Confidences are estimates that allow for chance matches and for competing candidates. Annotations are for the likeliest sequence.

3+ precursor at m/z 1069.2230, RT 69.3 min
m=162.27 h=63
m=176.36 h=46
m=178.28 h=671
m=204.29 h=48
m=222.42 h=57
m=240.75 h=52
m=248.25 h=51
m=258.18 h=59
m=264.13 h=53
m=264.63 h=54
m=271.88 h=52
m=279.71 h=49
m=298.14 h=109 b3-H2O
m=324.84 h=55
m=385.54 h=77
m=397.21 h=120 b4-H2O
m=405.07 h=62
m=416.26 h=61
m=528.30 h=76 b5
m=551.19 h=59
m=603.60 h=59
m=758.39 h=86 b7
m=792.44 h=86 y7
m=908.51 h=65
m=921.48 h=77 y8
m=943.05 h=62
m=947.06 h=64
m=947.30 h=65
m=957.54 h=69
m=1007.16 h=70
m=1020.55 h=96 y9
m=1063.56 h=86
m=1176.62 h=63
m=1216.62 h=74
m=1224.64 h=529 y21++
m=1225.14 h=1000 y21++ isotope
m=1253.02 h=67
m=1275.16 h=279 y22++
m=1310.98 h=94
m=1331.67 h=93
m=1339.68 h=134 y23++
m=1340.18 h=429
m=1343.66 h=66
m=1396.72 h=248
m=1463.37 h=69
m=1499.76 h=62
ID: DLSVIETPPENRFPVQTYVVEYNGALVR (60%) / other (40%)
Precursor neutral mass: 3204.647 Da

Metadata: The specimen is from Bacillus subtilis subsp. subtilis str. 168. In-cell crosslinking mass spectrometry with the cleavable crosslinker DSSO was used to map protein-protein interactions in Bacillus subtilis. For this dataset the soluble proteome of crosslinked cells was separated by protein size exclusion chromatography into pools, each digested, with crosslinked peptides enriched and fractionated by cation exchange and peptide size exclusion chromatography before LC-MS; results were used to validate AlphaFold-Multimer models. Experimental condition: strain: 168; material: cells, soluble proteome; treatment: in-cell crosslinking with DSSO; extract: crosslinked peptides enriched by cation exchange and size exclusion chromatography. The digest was prepared with trypsin. Data were collected on Orbitrap Fusion Lumos.